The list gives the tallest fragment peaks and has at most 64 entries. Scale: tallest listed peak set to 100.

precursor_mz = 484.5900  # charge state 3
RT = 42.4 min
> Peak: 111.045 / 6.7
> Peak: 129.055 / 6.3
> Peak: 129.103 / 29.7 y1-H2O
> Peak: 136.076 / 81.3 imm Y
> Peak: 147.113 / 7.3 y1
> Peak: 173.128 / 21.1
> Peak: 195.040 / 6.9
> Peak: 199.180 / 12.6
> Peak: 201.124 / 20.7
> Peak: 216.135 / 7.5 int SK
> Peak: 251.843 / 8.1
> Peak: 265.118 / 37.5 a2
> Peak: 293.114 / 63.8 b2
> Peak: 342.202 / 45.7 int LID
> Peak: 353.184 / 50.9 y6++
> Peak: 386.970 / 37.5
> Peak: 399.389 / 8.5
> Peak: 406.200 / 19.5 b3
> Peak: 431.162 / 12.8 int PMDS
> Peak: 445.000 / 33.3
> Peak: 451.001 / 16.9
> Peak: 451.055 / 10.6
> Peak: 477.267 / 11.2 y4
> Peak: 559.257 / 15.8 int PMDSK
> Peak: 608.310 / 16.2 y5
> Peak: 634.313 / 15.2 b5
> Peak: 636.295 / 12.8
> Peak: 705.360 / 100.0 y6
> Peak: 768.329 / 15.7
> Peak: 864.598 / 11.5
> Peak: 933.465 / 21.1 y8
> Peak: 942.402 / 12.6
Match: YELIDIPMDSKK (90%)
Elemental formula: C65H106N14O21S
Calculated mass: 1450.7378 Da
Cleavages seen: 8 of 11
Measured neutral mass: 1450.748 Da
Order taken from the database: Y1-E2, D9-K11

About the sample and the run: The analysed material came from Homo sapiens. Proteolysis: trypsin. MS2 fragmentation method: HCD.